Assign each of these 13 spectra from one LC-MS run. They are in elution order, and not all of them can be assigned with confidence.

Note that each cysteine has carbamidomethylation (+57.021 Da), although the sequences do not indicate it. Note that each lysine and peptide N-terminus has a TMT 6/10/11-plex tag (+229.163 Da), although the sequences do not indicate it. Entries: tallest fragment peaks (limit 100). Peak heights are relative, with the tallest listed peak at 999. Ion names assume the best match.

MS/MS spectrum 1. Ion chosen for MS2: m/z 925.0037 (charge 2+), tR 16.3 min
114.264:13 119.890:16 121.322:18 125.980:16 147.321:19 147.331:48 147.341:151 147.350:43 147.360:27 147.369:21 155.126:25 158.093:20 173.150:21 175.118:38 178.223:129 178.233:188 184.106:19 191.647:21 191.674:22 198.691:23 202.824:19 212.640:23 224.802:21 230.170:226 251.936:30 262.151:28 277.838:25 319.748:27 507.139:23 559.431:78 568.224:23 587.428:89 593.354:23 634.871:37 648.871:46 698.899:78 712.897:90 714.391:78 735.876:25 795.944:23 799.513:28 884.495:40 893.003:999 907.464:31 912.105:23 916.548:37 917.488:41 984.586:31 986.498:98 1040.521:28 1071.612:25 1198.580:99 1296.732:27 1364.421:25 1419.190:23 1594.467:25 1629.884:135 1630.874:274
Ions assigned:
  175.118 y1
  262.151 y2
  714.391 y6
  986.498 y9
  587.428 b1
  158.093 y1-NH3
  1198.580 y11-CH4SO
  984.586 b5-CH4SO
  1071.612 b6-CH4SO
  1296.732 b8-CH4SO
  559.431 a1
  893.003 prec-CH4SO++
  230.170 cleaved tag
Match: KM(+15.99)EGQSPQQVSR - 0.90
Formula: C71[13C]8H135N21[15N]2O25S
Bonds covered: 5 of 11
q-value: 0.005
Observed mass: 1847.993 Da

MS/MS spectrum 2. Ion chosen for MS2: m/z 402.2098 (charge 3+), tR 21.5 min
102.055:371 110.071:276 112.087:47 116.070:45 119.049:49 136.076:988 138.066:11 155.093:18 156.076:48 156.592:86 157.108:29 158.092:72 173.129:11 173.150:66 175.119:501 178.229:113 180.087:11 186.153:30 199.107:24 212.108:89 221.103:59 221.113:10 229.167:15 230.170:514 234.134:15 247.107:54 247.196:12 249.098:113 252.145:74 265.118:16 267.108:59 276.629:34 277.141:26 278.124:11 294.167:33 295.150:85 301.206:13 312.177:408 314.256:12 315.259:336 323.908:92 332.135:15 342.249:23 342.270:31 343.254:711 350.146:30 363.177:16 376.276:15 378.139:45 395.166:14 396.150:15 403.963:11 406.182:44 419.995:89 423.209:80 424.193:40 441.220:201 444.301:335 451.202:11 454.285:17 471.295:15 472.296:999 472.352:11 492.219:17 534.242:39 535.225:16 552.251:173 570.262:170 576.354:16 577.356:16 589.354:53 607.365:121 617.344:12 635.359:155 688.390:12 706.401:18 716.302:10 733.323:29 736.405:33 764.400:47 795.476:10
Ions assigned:
  175.119 y1
  312.177 y2
  156.592 y2++
  441.220 y3
  221.113 y3++
  570.262 y4
  733.323 y5
  343.254 b1
  472.296 b2
  635.359 b3
  764.400 b4
  157.108 y1-H2O
  158.092 y1-NH3
  294.167 y2-H2O
  295.150 y2-NH3
  423.209 y3-H2O
  424.193 y3-NH3
  212.108 y3-H2O++
  552.251 y4-H2O
  276.629 y4-H2O++
  716.302 y5-NH3
  454.285 b2-H2O
  617.344 b3-H2O
  315.259 a1
  444.301 a2
  607.365 a3
  736.405 a4
  249.098 internal EH-H2O
  267.108 internal EH
  378.139 internal EEH-H2O
  396.150 internal EEH
  102.055 Imm-E
  110.071 Imm-H
  112.087 Imm-R-NH3
  136.076 Imm-Y
  230.170 cleaved tag
Match: LEYEEHR - 0.99
Formula: C50[13C]4H82N13[15N]O17
Bonds covered: 6 of 6
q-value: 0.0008
Observed mass: 1203.608 Da

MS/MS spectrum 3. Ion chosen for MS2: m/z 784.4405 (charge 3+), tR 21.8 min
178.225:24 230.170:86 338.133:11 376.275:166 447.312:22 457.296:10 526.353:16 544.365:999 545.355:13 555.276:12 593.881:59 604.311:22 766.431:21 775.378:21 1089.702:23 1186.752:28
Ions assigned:
  376.275 y1
  1089.702 y6
  545.355 y6++
  1186.752 y7
  593.881 y7++
  604.311 b4
  775.378 b6
  230.170 cleaved tag
Match: SATDGNTSTTPPTSAKK - 0.90
Formula: C91[13C]12H174N23[15N]3O35
Bonds covered: 5 of 16
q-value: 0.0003
Organism: Rattus norvegicus
Observed mass: 2350.300 Da

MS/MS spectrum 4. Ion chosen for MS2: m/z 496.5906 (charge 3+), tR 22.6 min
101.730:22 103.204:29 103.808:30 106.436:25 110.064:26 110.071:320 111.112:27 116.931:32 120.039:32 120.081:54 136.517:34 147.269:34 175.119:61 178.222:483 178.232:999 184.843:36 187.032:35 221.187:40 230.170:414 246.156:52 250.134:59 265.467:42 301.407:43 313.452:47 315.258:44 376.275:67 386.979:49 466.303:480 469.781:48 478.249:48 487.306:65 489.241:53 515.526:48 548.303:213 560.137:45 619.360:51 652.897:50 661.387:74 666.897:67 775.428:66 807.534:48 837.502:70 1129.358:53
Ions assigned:
  175.119 y1
  246.156 y2
  489.241 y4
  548.303 b3
  661.387 b4
  775.428 b5
  110.071 Imm-H
  120.081 Imm-F
  230.170 cleaved tag
Match: NGFLNSHNEAR - 0.75
Observed mass: 1486.750 Da

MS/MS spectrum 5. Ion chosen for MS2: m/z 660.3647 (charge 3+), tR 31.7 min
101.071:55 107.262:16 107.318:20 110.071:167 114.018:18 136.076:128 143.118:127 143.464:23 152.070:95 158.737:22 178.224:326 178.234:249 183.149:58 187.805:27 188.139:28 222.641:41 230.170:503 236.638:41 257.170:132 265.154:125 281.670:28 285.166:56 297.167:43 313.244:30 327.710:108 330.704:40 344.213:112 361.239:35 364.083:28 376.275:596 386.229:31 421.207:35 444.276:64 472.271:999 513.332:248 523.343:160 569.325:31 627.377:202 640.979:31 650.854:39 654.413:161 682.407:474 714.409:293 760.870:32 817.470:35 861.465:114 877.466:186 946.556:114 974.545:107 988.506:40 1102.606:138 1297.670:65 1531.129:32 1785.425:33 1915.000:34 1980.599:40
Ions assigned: no ion series assigned
Match: not identified
Observed mass: 1978.072 Da

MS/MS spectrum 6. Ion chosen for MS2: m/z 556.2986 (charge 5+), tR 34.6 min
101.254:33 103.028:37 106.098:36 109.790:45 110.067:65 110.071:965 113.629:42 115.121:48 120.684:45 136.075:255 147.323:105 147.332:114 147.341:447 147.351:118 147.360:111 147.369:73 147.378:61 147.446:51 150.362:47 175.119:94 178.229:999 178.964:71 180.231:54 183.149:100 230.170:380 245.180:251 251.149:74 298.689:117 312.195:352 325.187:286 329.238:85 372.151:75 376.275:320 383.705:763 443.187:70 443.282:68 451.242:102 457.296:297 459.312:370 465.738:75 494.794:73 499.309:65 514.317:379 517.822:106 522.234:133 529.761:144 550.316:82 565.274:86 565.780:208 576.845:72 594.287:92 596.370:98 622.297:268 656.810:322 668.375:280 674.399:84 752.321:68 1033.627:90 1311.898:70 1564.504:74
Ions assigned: no ion series assigned
Match: unassigned
Observed mass: 2776.457 Da

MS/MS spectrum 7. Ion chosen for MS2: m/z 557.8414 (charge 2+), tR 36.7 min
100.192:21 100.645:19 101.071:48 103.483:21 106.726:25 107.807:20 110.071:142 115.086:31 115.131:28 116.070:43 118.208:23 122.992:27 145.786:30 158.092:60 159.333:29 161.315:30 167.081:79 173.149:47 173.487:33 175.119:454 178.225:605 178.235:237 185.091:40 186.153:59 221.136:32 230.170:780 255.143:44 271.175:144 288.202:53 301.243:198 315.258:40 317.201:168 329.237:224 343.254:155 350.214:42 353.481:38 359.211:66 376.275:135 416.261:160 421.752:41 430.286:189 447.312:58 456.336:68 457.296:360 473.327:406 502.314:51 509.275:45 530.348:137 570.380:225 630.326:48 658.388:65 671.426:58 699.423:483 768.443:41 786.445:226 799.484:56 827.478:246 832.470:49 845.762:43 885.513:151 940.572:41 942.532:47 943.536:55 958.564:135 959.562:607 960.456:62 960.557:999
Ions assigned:
  175.119 y1
  288.202 y2
  416.261 y3
  658.388 y5
  786.445 y6
  329.237 b1
  457.296 b2
  570.380 b3
  699.423 b4
  827.478 b5
  940.572 b6
  158.092 y1-NH3
  271.175 y2-NH3
  301.243 a1
  671.426 a4
  799.484 a5
  101.071 Imm-Q
  230.170 cleaved tag
Match: VQLEQLR - 0.40 or VQIEQIR - 0.40
The sequence fits with Ile and with Leu.
Observed mass: 1113.668 Da

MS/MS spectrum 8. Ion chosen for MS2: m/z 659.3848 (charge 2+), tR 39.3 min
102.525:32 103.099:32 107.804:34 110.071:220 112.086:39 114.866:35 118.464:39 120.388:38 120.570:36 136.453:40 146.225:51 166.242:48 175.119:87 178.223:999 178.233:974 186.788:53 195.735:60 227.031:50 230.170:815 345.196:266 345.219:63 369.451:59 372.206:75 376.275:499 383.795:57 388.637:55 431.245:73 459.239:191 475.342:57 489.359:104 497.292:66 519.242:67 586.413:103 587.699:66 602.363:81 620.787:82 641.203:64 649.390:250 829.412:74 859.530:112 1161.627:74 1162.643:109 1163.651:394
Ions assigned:
  376.275 y1
  489.359 y2
  649.390 y3
  859.530 y5
  345.196 b1
  459.239 b2
  829.412 b5
  431.245 a2
  230.170 cleaved tag
Match: DNPICLK - 0.75
Observed mass: 1316.755 Da

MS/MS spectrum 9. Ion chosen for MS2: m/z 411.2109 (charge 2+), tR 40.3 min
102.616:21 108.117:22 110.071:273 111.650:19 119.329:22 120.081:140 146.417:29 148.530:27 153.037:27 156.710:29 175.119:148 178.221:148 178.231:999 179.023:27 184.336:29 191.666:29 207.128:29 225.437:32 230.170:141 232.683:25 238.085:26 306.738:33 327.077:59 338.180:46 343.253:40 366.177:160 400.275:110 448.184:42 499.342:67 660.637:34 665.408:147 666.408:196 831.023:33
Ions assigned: no ion series assigned
Match: unidentified
Observed mass: 820.407 Da

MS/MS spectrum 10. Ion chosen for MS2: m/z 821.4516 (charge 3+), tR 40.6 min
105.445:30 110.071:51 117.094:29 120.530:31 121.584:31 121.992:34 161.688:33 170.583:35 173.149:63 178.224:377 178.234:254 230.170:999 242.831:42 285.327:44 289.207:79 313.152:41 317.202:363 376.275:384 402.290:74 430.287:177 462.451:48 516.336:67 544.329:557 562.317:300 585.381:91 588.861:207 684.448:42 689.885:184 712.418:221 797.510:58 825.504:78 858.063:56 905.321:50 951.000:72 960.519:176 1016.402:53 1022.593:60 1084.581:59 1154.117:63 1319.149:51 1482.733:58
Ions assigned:
  376.275 y1
  588.861 y5++
  689.885 y7++
  317.202 b1
  430.287 b2
  544.329 b3
  712.418 b5
  825.504 b6
  1084.581 b9
  951.000 b14++
  289.207 a1
  402.290 a2
  516.336 a3
  797.510 a6
  230.170 cleaved tag
Match: SLNPAIGSDSDKEQWK - 0.95
Formula: C100[13C]12H179N24[15N]3O34
Bonds covered: 9 of 15
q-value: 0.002
Organism: Rattus norvegicus
Observed mass: 2461.333 Da

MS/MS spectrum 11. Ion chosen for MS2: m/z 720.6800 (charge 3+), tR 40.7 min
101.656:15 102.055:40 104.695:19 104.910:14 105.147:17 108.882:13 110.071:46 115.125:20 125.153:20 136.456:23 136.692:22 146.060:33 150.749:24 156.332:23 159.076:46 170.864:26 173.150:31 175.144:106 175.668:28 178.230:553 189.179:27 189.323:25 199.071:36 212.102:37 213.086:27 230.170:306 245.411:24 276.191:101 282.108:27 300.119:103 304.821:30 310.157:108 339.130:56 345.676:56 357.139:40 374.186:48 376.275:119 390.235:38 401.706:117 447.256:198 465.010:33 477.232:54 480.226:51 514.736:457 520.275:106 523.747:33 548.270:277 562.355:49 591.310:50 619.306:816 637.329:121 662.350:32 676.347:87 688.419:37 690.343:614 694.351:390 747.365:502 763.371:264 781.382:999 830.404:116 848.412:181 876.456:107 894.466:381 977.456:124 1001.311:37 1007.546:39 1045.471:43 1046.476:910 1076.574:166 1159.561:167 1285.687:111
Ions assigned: no ion series assigned
Match: not identified
Observed mass: 2159.018 Da

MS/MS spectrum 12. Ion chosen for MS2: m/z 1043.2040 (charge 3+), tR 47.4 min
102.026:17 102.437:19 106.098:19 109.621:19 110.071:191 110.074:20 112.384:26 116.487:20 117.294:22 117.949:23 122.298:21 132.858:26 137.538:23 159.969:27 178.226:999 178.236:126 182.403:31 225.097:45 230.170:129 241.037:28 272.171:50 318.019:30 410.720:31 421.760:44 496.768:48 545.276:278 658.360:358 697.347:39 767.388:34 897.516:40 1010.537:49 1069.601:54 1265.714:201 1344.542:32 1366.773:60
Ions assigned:
  272.171 y2
  897.516 y9
  1069.601 y11
  1265.714 y13
  1366.773 y14
  545.276 b3
  658.360 b4
  1010.537 b8-CH4SO
  110.071 Imm-H
  230.170 cleaved tag
Match: EADLPM(+15.99)TAASHSSAFTPVTAAASPVSLPR - 0.90
Formula: C133[13C]4H220N35[15N]O45S
Bonds covered: 7 of 28
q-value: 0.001
Observed mass: 3126.590 Da

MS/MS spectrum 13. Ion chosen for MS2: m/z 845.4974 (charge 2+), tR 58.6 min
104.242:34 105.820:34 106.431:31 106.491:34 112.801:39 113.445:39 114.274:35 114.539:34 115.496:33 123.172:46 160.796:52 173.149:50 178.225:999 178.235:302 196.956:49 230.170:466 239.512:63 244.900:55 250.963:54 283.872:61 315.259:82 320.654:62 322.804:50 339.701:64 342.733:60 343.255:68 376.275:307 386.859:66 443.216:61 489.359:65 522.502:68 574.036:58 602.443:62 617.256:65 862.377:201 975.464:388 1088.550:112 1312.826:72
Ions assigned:
  376.275 y1
  489.359 y2
  602.443 y3
  343.255 b1
  862.377 b5
  975.464 b6
  1088.550 b7
  315.259 a1
  230.170 cleaved tag
Match: ICDDELILIK - 0.90
Formula: C70[13C]8H134N14[15N]2O22S
Bonds covered: 6 of 9
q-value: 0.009
Organism: Rattus norvegicus
Observed mass: 1688.980 Da

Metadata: Species: Rattus norvegicus. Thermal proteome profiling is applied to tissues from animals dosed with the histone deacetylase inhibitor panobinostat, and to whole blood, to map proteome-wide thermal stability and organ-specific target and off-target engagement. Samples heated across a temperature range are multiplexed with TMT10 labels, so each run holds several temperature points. Peptides were produced with trypsin as the protease. Note that the data were acquired on Q Exactive with HCD fragmentation.